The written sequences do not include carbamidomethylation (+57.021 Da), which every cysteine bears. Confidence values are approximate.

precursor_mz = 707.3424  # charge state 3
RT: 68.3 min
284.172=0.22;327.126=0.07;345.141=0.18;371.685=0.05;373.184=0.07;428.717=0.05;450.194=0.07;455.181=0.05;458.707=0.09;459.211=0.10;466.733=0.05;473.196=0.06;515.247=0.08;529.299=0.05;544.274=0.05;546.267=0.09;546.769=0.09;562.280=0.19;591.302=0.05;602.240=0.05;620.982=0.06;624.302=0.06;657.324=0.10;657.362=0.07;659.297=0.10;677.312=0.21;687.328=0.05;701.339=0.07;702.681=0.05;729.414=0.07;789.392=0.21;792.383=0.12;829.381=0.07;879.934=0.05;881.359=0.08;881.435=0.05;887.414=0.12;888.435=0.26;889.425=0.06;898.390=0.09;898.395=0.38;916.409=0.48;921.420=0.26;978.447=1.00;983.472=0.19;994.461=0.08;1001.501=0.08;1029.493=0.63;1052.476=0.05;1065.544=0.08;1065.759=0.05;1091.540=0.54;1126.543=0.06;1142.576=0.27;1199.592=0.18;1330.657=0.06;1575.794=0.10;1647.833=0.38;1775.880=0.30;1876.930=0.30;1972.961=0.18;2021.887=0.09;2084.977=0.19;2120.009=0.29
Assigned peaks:
284.17: y(2) +HK
562.28: y(4) +MF
677.31: y(5) +D
921.42: y(7) +MI
978.45: y(8) +G
1091.54: y(9) +I
546.27: y(9)^2
1647.83: y(14)
1775.88: y(15) +Q
888.44: y(15)^2
1876.93: y(16) +T
345.14: b(3) +(+42.01)-SNT
473.20: b(4) +Q
829.38: b(7) +AER
916.41: b(8) +S
458.71: b(8)^2
1029.49: b(9) +I
515.25: b(9)^2
1142.58: b(10) +I
1199.59: b(11) +G
1330.66: b(12) +M
659.30: y(5)-H2O
879.93: y(15)-NH3^2
1972.96: y(17)-H2O
327.13: b(3)-H2O
455.18: b(4)-H2O
898.40: b(8)-H2O
450.19: b(8)-NH3^2
591.30: b(11)-H2O^2
657.32: b(12)-NH3^2
1001.50: a(9)
701.34: parent-H2O^3
2120.01: parent
373.18: int. ERS
546.77: y(9)^2 13C
Best candidate: (+42.01)-SNTQAERSIIGMIDMFHK (0.99)
Mods: acetylation on the N-terminus; Elemental formula: C90H146N26O29S2; Error: -6.4 ppm; Share of listed intensity explained: 76%; Bond coverage: 12 of 17; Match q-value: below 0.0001; Precursor neutral mass: 2119.005 Da; Residues the ladder does not order: S1-N2, A5-R7, M15-F16, H17-K18

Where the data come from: The analysed material came from Homo sapiens. FreeStyle 293-F lysates; anti-FLAG (or streptavidin) enrichment on AssayMap Bravo; reduction, alkylation, trypsin/Lys-C digest; nanoElute C18 80 min gradient on timsTOF Pro, DDA-PASEF and DIA-PASEF; Mascot search and Skyline quantification. Conditions of this sample: strain: FreeStyle 293-F; material: cells; treatment: glucagon (1-29); dose: 1 µM; time: 10 min. Proteolysis: trypsin.